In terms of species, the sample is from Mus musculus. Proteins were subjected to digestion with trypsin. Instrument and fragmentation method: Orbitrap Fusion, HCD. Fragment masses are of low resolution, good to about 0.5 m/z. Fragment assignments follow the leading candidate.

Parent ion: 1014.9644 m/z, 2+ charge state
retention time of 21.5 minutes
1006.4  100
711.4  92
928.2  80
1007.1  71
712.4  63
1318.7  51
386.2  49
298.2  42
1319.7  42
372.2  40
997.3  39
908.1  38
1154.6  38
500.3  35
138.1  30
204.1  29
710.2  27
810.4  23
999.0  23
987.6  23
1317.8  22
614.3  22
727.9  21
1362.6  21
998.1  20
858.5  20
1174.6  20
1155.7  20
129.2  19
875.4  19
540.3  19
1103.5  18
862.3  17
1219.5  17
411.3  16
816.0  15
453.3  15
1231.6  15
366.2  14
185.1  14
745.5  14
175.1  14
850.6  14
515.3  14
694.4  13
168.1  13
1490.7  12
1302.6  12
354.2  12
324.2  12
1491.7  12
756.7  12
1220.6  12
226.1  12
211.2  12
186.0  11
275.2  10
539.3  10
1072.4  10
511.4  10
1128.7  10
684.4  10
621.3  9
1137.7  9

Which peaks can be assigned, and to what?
{"y3 +PNR": 386.2, "y4 +E": 515.3, "y5 +V": 614.3, "y6 +P": 711.4, "y7 +V": 810.4, "y10 +SQE": 1154.6, "y11 +Y": 1317.8, "y12^2+ +H": 727.9, "b8": 875.4, "b11 +SQE": 1219.5, "b12 +V": 1318.7, "y10-17": 1137.7, "b10-18": 1072.4, "a7": 684.4, "b2 or y1": 175.1, "b7-18 or y6-17": 694.4, "y16^2+ or b17^2+": 928.2, "parent-18^2+": 1006.4, "y10 M+1": 1155.7, "b11 M+1": 1220.6, "b12 M+1": 1319.7}

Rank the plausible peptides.
SSPSTDHYSQEVPVEPNR
Confidence: 99%

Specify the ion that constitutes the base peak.
The peak at m/z 1006.4 comes from parent-18^2+, that is, the whole peptide after loss of water.

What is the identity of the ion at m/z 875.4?
The signal at m/z 875.4 is annotated b8: the first 8 residues (SSPSTDHY), charge 1+.

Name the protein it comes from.
Protein Shroom2 (Shroom2, A2ALU4), residues 959 to 976.